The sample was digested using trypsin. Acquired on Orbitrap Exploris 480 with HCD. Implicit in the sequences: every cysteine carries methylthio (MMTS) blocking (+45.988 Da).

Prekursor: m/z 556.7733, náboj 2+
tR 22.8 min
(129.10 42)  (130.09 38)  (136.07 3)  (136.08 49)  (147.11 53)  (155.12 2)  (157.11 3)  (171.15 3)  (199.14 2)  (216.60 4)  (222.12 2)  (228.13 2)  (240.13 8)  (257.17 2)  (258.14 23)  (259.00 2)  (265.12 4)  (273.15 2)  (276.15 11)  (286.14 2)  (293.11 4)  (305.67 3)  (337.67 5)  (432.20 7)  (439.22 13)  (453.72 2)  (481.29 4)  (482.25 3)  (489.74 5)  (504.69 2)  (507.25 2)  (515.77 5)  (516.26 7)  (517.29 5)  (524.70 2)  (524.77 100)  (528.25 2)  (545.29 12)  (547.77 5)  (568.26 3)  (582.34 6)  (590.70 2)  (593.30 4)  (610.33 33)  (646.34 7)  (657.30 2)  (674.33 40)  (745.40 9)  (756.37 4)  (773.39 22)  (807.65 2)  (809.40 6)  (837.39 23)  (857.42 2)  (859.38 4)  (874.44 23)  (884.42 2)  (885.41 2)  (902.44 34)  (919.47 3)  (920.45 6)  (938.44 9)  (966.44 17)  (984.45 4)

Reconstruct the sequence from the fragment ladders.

Charge 2+ and m/z 556.7733 put the neutral mass of the precursor at 1111.532 Da.

y-ion ladder, read starting at the C-terminus, from H2O plus a proton (19.018):
y1 147.11: +128.09 = K
y2 276.15: +129.04 = E
y3 439.22: +163.07 = Y
y4 568.26: +129.04 = E
Between the last y ion and the whole peptide (MH+): 544.28 = an open gap

b ions, from the N-terminus, starting at a proton (1.007):
b ion 432.20: +431.19 = an open gap
b ion 545.29: +113.09 = L/I
b ion 674.33: +129.04 = E
b ion 837.39: +163.06 = Y
b ion 966.44: +129.05 = E
Mass difference, last b ion to MH+ minus H2O: 128.09 = K

Combined: (431.19 Da)LEYEK. These steps give only the mass of each gap. L = Leu or Ile.

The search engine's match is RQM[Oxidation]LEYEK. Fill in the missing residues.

RQM[Oxidation] weighs 431.195, for the gap of 431.19.
Total: 1111.533 Da calculated, 1111.532 Da from the precursor.

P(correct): 0.99
What each peak is:
| m/z | ion |
|---|---|
| 147.11 | y1 |
| 276.15 | y2 |
| 439.22 | y3 |
| 568.26 | y4 |
| 432.20 | b3 |
| 545.29 | b4 |
| 273.15 | b4++ |
| 674.33 | b5 |
| 337.67 | b5++ |
| 837.39 | b6 |
| 966.44 | b7 |
| 129.10 | y1-H2O |
| 130.09 | y1-NH3 |
| 258.14 | y2-H2O |
| 481.29 | b4-CH4SO |
| 610.33 | b5-CH4SO |
| 657.30 | b5-NH3 |
| 773.39 | b6-CH4SO |
| 902.44 | b7-CH4SO |
| 257.17 | a2 |
| 517.29 | a4 |
| 809.40 | a6 |
| 938.44 | a7 |
| 524.77 | precursor-CH4SO++ |
| 547.77 | precursor-H2O++ |
| 265.12 | internal EY-CO |
| 293.11 | internal EY |
| 136.08 | Y immonium |